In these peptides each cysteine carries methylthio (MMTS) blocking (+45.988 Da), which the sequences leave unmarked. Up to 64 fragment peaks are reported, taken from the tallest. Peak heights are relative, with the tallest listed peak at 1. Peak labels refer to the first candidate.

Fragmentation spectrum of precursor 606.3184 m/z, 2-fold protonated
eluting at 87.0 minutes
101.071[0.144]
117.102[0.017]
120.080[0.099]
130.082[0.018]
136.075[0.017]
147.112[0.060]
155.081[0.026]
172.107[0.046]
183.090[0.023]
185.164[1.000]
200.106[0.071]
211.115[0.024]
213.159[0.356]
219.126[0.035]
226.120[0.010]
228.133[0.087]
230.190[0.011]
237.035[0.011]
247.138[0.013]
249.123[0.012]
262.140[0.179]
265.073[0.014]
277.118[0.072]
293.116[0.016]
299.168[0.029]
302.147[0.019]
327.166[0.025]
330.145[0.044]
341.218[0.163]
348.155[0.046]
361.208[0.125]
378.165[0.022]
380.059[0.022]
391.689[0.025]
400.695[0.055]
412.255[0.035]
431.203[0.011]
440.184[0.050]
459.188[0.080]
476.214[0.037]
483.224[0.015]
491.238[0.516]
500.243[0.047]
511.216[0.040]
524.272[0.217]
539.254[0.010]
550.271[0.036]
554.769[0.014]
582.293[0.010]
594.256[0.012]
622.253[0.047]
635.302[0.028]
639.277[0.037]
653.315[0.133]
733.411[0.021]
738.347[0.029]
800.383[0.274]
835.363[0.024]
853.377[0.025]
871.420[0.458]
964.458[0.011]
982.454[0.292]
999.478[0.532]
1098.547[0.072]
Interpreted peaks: 147.112 is y1 +K | 262.140 is y2 +D | 361.208 is y3 +V | 524.272 is y4 +Y | 653.315 is y5 +Q(deam) | 800.383 is y6 +F | 400.695 is y6^2 | 871.420 is y7 +A | 999.478 is y8 +Q | 500.243 is y8^2 | 1098.547 is y9 +V | 213.159 is b2 +LV | 341.218 is b3 +Q | 412.255 is b4 +A | 635.302 is y5-H2O | 391.689 is y6-H2O^2 | 982.454 is y8-NH3 | 491.238 is y8-H2O^2 | 185.164 is a2 | 228.133 is int VQ | 249.123 is int FQ(deam)-CO | 277.118 is int FQ(deam) | 348.155 is int AFQ(deam) | 378.165 is int YVD | 440.184 is int FQ(deam)Y | 476.214 is int QAFQ(deam) | 511.216 is int AFQ(deam)Y | 539.254 is int FQ(deam)YV | 101.071 is immonium Q | 120.080 is immonium F | 136.075 is immonium Y
Proposed sequence: LVQAFQ(deam)YVDK - 99%
PTMs: deamidation on Q6 | Elemental formula: C57H86N12O17 | Calculated monoisotopic mass: 1210.6234 Da | Backbone bonds with an ion: 9 of 9 | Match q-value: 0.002 | Protein match: thioredoxin-dependent peroxiredoxin (HPBE_LOCUS24496, A0A183GP77) | Protein positions: 156-165 | Organism: Heligmosomoides polygyrus | Residues whose order the peaks leave open: none

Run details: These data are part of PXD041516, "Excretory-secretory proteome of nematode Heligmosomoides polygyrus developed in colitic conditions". Sample origin: Heligmosomoides polygyrus bakeri. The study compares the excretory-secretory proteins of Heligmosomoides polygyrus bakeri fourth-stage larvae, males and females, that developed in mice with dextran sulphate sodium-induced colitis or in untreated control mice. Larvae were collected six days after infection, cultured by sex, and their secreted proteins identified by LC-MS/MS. Sample conditions: material: excretory-secretory products; time: L4 stage (6 days post infection). Proteolysis was carried out with trypsin. Instrument of acquisition: LTQ Orbitrap Elite.